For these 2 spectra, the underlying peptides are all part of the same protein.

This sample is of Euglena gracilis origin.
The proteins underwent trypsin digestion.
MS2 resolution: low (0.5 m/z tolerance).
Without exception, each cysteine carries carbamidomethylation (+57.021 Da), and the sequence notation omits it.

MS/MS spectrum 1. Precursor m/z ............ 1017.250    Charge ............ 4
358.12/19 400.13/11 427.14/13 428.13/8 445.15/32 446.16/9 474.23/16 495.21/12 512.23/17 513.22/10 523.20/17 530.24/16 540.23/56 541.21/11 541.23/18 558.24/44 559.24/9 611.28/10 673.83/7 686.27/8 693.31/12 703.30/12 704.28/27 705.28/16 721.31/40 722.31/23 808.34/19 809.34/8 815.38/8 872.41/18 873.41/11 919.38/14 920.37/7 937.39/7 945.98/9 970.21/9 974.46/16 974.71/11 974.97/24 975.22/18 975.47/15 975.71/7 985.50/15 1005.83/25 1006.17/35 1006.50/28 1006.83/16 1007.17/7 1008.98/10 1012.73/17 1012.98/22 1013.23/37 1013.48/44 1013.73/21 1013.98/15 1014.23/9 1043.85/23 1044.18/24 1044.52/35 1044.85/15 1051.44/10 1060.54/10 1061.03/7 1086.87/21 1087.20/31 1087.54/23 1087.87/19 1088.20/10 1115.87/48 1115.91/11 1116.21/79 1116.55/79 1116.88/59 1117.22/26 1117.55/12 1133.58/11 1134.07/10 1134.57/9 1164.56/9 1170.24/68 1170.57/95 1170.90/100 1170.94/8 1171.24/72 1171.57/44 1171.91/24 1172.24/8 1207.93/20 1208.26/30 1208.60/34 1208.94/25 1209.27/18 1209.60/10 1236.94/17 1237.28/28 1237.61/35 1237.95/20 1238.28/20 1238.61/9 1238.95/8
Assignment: GNWSLYSENPDSLTHVFGTASGAGTAVLTFLGGFHPETK
Chance of being right: 0.98
Competing matches: none in contention
Explained peaks:
1170.57 → y34+++
1116.21 → y33+++
540.23 → b5-H2O
558.24 → b5
721.31 → b6
1006.17 → y30+++
445.15 → b4
1087.20 → y32+++
1208.26 → y35+++
704.28 → b6-NH3
722.31 → b6 13C
1012.98 → prec-H2O++++
808.34 → b7
358.12 → b3
872.41 → y8
474.23 → y4
974.46 → b17++
985.50 → y9
919.38 → b8-H2O
427.14 → b4-H2O
703.30 → b6-H2O
1133.58 → y23++
541.21 → b5-H2O 13C
873.41 → y8 13C
1051.44 → b9
611.28 → y5
559.24 → b5 13C
446.16 → b4 13C
815.38 → y7
809.34 → b7 13C
673.83 → y12++
937.39 → b8

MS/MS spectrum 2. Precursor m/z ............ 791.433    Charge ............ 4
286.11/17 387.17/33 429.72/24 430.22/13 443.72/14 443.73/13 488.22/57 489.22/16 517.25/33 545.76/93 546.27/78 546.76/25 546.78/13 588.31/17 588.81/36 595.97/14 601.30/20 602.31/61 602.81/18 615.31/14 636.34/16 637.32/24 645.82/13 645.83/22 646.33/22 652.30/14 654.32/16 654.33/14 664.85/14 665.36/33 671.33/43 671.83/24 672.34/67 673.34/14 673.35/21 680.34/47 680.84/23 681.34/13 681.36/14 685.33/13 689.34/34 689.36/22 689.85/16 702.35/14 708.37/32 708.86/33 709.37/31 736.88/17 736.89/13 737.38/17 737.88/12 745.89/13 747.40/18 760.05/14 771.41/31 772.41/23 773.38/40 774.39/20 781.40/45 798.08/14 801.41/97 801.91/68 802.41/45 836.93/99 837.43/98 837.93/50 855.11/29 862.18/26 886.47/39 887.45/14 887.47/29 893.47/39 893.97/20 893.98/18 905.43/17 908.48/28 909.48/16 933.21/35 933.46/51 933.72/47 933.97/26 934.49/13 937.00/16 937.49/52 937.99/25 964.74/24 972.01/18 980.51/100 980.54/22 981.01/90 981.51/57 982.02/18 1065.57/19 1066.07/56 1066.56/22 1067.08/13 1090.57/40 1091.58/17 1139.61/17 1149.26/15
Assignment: LNHHLSALFGLSSLAWSGHLIHVAIPESR
Chance of being right: 0.99
Competing matches: none in contention
Explained peaks:
980.51 → y18++
836.93 → y15++
801.41 → y14++
545.76 → b10++
672.34 → y6
602.31 → b11++
488.22 → y4
1066.07 → y20++
933.72 → y26+++
781.40 → b15++
773.38 → b7
1090.57 → b10
893.47 → y16++
886.47 → b8
689.34 → b13++
387.17 → b7++
517.25 → b9++
771.41 → y7
908.48 → y8
645.83 → b12++
774.39 → b7 13C
601.30 → y5
1091.58 → b10 13C
937.00 → y17++
654.32 → y6-H2O or y18+++
909.48 → y8 13C
489.22 → y4 13C
673.34 → y6 13C
615.31 → b5
702.35 → b6
887.45 → b8 13C
443.72 → b8++
685.33 → b6-NH3
745.89 → b14++

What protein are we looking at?
Photosystem I P700 chlorophyll a apoprotein A2 (psaB, P19431).

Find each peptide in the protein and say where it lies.
LNHHLSALFGLSSLAWSGHLIHVAIPESR (175-203), GNWSLYSENPDSLTHVFGTASGAGTAVLTFLGGFHPETK (228-266).

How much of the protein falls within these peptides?
Coverage = 68/734 residues = 9%.